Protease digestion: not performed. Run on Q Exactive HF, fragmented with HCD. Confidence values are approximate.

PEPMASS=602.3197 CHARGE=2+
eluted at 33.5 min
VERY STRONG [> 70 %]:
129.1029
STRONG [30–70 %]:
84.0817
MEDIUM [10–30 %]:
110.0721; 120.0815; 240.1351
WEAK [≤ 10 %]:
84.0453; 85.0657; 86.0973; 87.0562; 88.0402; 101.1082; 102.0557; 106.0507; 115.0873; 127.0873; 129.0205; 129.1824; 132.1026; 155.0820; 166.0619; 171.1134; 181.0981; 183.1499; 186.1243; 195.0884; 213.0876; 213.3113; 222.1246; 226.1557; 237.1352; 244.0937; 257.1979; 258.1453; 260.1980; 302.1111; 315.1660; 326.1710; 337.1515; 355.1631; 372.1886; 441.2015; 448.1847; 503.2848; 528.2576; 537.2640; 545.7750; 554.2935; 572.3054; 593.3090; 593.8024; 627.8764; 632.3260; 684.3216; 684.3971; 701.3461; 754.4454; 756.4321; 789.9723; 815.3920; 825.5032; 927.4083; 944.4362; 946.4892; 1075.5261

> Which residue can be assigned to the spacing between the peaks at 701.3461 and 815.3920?
For a gap of 114.0459, the match is asparagine (N), with residue mass 114.0429.

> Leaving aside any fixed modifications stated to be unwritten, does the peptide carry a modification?
No modifications to list.

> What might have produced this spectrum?
1. KENSLENEKL: very strong, 99%

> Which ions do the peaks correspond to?
E-H2O immonium: 84.05
K-NH3 immonium: 84.08
L/I immonium: 86.10
N immonium: 87.06
a1: 101.11
E immonium: 102.06
y1: 132.10
b2-H2O: 240.14
b2: 258.15
y2: 260.20
internal-NSL: 315.17
b3-NH3: 355.16
b3: 372.19
y4: 503.28
b9-NH3²⁺: 528.26
b5-H2O: 554.29
b5: 572.31
prec-H2O²⁺: 593.31
prec-NH3²⁺: 593.80
y5: 632.33
b6-NH3: 684.32
b6: 701.35
b7: 815.39
b8-NH3: 927.41
b8: 944.44
y8: 946.49
y9: 1075.53

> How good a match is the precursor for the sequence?
The error is +8.8 ppm, given a calculated m/z of 602.3144.